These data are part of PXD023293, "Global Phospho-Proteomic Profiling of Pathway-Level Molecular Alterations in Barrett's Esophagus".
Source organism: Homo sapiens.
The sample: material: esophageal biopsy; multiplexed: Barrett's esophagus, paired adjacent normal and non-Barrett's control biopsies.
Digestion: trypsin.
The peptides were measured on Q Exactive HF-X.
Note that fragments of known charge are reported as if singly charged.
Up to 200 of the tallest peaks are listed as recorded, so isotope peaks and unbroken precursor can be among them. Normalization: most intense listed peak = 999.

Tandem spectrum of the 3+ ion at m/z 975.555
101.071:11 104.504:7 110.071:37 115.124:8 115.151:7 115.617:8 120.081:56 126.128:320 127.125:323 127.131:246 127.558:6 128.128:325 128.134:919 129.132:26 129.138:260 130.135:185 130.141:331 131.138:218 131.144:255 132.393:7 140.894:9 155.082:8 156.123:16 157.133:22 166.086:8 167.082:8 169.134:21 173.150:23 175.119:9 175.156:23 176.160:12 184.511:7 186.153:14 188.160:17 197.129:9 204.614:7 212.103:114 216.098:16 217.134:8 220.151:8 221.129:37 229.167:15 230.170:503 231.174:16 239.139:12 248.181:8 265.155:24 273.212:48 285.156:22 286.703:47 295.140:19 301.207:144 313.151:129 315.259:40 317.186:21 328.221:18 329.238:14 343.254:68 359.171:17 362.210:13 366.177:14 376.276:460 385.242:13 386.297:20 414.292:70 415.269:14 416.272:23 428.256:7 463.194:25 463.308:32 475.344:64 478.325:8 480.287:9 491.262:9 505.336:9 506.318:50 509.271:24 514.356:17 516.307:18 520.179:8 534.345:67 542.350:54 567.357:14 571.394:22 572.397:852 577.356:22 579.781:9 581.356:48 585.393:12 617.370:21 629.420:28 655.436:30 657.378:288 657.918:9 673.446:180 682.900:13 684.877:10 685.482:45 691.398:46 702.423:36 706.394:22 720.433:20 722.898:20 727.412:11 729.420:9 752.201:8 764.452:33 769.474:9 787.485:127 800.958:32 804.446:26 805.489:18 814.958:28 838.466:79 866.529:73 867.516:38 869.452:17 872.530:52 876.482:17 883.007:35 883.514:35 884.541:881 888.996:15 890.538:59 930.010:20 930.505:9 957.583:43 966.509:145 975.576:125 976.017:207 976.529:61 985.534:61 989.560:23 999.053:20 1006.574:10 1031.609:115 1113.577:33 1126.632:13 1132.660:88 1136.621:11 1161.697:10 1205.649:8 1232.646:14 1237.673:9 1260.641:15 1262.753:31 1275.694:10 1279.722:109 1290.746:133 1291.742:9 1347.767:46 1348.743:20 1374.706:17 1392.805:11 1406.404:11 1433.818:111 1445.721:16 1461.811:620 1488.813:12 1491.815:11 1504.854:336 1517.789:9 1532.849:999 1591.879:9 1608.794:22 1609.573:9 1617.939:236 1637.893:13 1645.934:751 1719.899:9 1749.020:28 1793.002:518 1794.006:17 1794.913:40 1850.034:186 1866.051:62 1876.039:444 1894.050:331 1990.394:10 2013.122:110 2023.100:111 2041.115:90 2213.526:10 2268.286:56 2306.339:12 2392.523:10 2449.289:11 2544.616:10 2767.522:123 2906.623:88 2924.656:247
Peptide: [+229.1629]-ALQDFK[+229.1629]EGNAIFTFPNTPVK[+229.1629] (firm)
Modified residues: a TMT 6/10/11-plex tag on the N-terminus, a TMT 6/10/11-plex tag on K6 and a TMT 6/10/11-plex tag on K20
Molecular formula: C128[13C]12H217N28[15N]3O36
Calculated monoisotopic mass: 2923.6416 Da
Intensity explained: 82%
Backbone bonds with an ion: 19 of 19
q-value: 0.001
Source protein: Sulfide:quinone oxidoreductase, mitochondrial (SQOR, Q9Y6N5)
Location: 181-200
Species: Homo sapiens
Precursor neutral mass: 2923.643 Da
Order taken from the database: none
Fragment annotation: 101.071 -> imm(Q); 120.081 -> imm(F); 126.128 -> tag reporter; 127.125 -> tag reporter; 127.131 -> tag reporter; 128.128 -> tag reporter; 128.134 -> tag reporter; 129.132 -> tag reporter; 129.138 -> tag reporter; 130.135 -> tag reporter; 130.141 -> tag reporter; 131.138 -> tag reporter; 131.144 -> tag reporter; 169.134 -> PV-28 internal; 197.129 -> PV internal; 212.103 -> PN internal; 216.098 -> NT internal; 230.170 -> intact tag; 231.174 -> intact tag iso1; 273.212 -> a1; 286.703 -> y3^2; 295.140 -> PNT-18 internal; 301.207 -> b1; 313.151 -> PNT internal; 328.221 -> y4-18^2; 359.171 -> FPN internal; 362.210 -> IFT internal; 376.276 -> y1; 385.242 -> y5-18^2; 386.297 -> a2; 414.292 -> b2; 475.344 -> y2; 505.336 -> FK[+229.1629] internal; 509.271 -> PNTPV internal; 514.356 -> a3; 516.307 -> y7^2; 542.350 -> b3; 572.397 -> y3; 581.356 -> b6^2; 655.436 -> y4-18; 657.378 -> b4; 673.446 -> y4; 691.398 -> FK[+229.1629]EG internal; 722.898 -> b9-17^2; 769.474 -> y5-18; 787.485 -> y5; 804.446 -> b5; 814.958 -> b11-17^2; 866.529 -> y6-18; 867.516 -> y6-17; 884.541 -> y6; 1031.609 -> y7; 1132.660 -> y8; 1161.697 -> b6; 1262.753 -> a7; 1279.722 -> y9; 1290.746 -> b7; 1291.742 -> b7 iso1; 1347.767 -> b8; 1392.805 -> y10; 1433.818 -> a9; 1461.811 -> b9; 1504.854 -> a10; 1532.849 -> b10; 1617.939 -> a11; 1645.934 -> b11; 1793.002 -> b12; 1794.006 -> b12 iso1; 1866.051 -> a13; 1876.039 -> b13-18; 1894.050 -> b13; 2013.122 -> a14; 2023.100 -> b14-18; 2041.115 -> b14; 2268.286 -> y16; 2924.656 -> precursor